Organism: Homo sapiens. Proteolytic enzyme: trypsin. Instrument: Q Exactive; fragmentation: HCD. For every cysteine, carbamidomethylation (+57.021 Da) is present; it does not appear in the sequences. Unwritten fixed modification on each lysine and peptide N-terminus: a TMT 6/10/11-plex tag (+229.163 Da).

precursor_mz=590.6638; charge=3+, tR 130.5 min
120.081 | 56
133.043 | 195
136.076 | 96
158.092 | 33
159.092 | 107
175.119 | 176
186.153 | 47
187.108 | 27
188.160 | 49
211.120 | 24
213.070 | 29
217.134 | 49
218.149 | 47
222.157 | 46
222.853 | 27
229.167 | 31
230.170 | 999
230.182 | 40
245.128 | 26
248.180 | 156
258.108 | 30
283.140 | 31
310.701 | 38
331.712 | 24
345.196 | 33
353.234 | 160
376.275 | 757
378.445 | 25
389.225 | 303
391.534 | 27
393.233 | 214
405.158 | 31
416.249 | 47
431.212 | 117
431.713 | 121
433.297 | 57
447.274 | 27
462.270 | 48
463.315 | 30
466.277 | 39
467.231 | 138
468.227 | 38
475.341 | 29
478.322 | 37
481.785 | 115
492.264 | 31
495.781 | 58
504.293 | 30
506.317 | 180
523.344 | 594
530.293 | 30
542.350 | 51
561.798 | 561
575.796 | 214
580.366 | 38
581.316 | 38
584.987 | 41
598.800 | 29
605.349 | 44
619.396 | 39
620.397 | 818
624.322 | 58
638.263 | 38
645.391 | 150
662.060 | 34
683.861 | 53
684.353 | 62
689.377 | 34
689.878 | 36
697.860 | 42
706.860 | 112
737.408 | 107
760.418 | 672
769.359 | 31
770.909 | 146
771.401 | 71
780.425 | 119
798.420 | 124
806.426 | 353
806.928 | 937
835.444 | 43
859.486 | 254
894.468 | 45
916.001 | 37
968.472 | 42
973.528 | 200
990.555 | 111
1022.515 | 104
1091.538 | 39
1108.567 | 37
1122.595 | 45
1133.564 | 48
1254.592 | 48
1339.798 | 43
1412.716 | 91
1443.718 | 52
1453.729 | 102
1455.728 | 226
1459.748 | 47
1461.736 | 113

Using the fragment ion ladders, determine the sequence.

Precursor record: m/z 590.6638 | charge 3+ | neutral mass 1768.970 Da.

y ladder from the C-terminus, baseline water + proton = 19.018:
y1 376.275: +357.257 = K(+229.16)
y2 523.344: +147.069 = F
y3 620.397: +97.053 = P
y4 780.425: +160.028 = C(+57.02)
y5 894.468: +114.043 = N
y7 1108.567: +214.099 = a gap, perhaps D + V
From the final y ion to the whole peptide (MH+): 661.41 = an open gap

The b series goes from the N-terminus, and its starting value is a proton (1.007):
b1 393.233: +392.226 = Y with the terminal +229.16
b2 506.317: +113.084 = L/I
b ion 990.555: +484.238 = an open gap

Joining the ladders at b 506.317 and y 1108.567: 156.10 = R

These steps get as far as YLR[gap 214.099]NCPFK, leaving the gaps open. I and L are not distinguished.

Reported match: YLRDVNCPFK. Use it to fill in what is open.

214.099 = DV (calculated 214.095)
Calculated mass 1768.970 Da; observed 1768.970 Da.

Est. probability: 99%
Marked peaks: 230.170 is tag ion, 620.397 is y3, 376.275 is y1, 760.418 is b4-NH3, 523.344 is y2, 389.225 is b4²⁺, 859.486 is b5-NH3, 575.796 is b7²⁺, 393.233 is b1, 973.528 is b6-NH3, 133.043 is imm(C(cam)), 506.317 is b2, 645.391 is b3-NH3, 780.425 is y4, 990.555 is b6, 136.076 is imm(Y), 495.781 is b6²⁺, 624.322 is b8²⁺, 120.081 is imm(F), 217.134 is internal PF-CO, 1133.564 is b7-NH3, 894.468 is y5, 697.860 is b9²⁺, 584.987 is prec-NH3³⁺, 1091.538 is y7-NH3, 310.701 is y3²⁺, 1108.567 is y7, 478.322 is a2, 689.878 is y9²⁺ 13C, 689.377 is y9²⁺, 405.158 is internal CPF, 245.128 is internal PF, 331.712 is b3²⁺